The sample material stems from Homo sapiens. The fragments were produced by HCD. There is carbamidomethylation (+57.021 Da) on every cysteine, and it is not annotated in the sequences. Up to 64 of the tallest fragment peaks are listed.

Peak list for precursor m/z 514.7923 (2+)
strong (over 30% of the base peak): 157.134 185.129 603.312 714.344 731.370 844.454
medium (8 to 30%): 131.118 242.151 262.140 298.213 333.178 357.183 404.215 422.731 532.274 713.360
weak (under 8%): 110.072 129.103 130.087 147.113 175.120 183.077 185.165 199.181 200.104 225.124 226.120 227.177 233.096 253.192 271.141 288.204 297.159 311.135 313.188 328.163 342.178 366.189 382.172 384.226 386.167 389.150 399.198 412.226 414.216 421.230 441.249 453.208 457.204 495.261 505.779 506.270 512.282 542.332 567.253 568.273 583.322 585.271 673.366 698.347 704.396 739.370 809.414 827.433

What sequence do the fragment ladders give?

The 2+ precursor at m/z 514.7923 corresponds to a neutral mass of 1027.570 Da.

y series, C-terminal residue first, counted from water plus a proton (19.018):
y1 147.113: +128.095 = K
y2 262.140: +115.027 = D
y3 333.178: +71.038 = A
y4 404.215: +71.037 = A
y5 532.274: +128.059 = Q
y6 603.312: +71.038 = A
y7 731.370: +128.058 = Q
y8 844.454: +113.084 = L/I
Last y -> MH+ (whole peptide): 184.12 = possibly A + L/I

b ladder, starting at 1.007 for a proton, read from the N-terminus:
b2 185.129: +184.122 = possibly A + L/I
b3 298.213: +113.084 = L/I

Together the steps give [gap 184.122]LQAQAADK, with each open stretch written as its mass. Mass does not tell L from I, so L stands for either.

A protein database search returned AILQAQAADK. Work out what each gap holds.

The gap of 184.122 is AI, calculated 184.121.
The whole peptide comes to 1027.566 Da, against 1027.570 measured.

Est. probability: 99%
Ions assigned:
147.113,y1
262.140,y2
333.178,y3
404.215,y4
532.274,y5
603.312,y6
731.370,y7
366.189,y7^2
844.454,y8
422.731,y8^2
185.129,b2
298.213,b3
129.103,y1-H2O
130.087,y1-NH3
713.360,y7-H2O
714.344,y7-NH3
357.183,y7-H2O^2
827.433,y8-NH3
414.216,y8-NH3^2
157.134,a2
199.181,internal-IL-CO
200.104,internal-QA
227.177,internal-IL
242.151,internal-LQ
271.141,internal-AQA
313.188,internal-LQA
328.163,internal-QAQ
342.178,internal-AQAA
386.167,internal-QAAD
399.198,internal-QAQA
441.249,internal-LQAQ